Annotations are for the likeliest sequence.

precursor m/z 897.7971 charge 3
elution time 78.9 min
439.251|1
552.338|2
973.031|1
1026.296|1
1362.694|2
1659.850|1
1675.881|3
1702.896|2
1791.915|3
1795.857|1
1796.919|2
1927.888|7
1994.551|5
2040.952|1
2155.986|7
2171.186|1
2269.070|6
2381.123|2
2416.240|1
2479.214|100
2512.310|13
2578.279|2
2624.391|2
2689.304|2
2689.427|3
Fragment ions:
* 1927.89 = y(17)+
* 2040.95 = y(18)+
* 2155.99 = y(19)+
* 2269.07 = y(20)+
* 2479.21 = y(22)+
* 2578.28 = y(23)+
* 439.25 = internal PLLD
* 552.34 = internal PLLDI
First choice: LVPLLDIGDIIIDGGNSEYRDTM(ox)R
Confidence: fairly confident, 90%
Not ruled out: none found
Calculated monoisotopic mass: 2690.3585 Da
Mass error: +4.1 ppm
Protein: 6-phosphogluconate dehydrogenase, decarboxylating (PGD, A0A3S5ZPM3)
Protein positions: 164-187
Protein's organism: Bos taurus
Observed mass: 2690.369 Da

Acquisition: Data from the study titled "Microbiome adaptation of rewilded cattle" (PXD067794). This sample is of Bos taurus origin. Experimental condition: material: feces; setting: rewilded free-ranging herd, forest and coastal foraging; extract: microbial cell protein, in-gel tryptic digest. The digestion used trypsin. Mass spectrometer: timsTOF Pro.